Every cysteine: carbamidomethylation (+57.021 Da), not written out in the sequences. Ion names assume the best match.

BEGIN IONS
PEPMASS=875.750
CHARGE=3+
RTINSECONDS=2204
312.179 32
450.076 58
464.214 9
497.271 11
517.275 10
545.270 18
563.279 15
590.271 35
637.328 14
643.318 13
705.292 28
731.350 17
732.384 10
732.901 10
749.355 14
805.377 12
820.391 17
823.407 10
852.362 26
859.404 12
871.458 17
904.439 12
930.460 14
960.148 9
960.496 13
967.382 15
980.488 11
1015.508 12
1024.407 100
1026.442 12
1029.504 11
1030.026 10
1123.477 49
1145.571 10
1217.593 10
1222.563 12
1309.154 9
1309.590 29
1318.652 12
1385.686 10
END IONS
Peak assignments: y5 = 590.271 | y6 = 705.292 | y7 = 852.362 | y8 = 967.382 | y9 = 1024.407 | y10 = 1123.477 | y11 = 1222.563 | y12 = 1309.590 | b5 = 464.214 | b6 = 563.279 | b7 = 749.355 | b8 = 820.391 | b13 = 1217.593 | b6-H2O = 545.270 | b7-H2O = 731.350 | b15-H2O = 1385.686 | internal PTAAGV = 497.271
Rank 1: GTSFAVWAPTAAGVSVVGDFN(deam)GWDGR 99%
Elemental formula: C119H169N31O37
Cleavages seen: 13 of 25
Neutral mass: 2624.228 Da

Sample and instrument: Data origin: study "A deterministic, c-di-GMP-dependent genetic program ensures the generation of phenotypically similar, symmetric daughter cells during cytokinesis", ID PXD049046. The sample was prepared from Myxococcus xanthus. The sample: material: cells; treatment: biotin 100 µM and cephalexin 35 µg/ml; time: 4 h; medium: 1% CTT liquid medium; extract: streptavidin enrichment of biotinylated proteins, on-bead tryptic digest. The proteins had been digested by trypsin. The mass spectrometer used was Orbitrap Exploris 480, with HCD as the fragmentation method.